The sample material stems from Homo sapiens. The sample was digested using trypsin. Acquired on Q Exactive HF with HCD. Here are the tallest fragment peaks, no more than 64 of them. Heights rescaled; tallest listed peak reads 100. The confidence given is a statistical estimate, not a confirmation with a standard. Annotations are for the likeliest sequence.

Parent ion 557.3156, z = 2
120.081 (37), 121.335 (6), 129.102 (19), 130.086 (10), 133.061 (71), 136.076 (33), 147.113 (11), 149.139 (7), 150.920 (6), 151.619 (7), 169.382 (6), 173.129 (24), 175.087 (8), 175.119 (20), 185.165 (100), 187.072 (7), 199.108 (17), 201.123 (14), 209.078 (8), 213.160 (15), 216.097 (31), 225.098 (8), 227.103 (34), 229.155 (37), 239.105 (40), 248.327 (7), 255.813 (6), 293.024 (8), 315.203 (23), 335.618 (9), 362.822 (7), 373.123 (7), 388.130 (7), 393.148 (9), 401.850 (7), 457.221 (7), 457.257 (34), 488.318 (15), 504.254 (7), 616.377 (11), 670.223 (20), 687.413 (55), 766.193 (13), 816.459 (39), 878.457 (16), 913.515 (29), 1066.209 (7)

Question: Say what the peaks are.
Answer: 173.129: a2, 175.119: y1, 201.123: b2, 457.257: y8^2, 488.318: y4, 616.377: y5, 687.413: y6, 816.459: y7, 913.515: y8

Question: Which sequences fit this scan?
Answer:
- LSPEAQSLLR: near certain

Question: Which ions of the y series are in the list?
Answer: y1, y4, y5, y6, y7 and y8.

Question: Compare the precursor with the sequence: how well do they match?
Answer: -2.1 ppm, based on a calculated m/z of 557.3168.

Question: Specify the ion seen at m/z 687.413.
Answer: The peak at m/z 687.413 is y6: the last 6 residues (AQSLLR), charge 1+.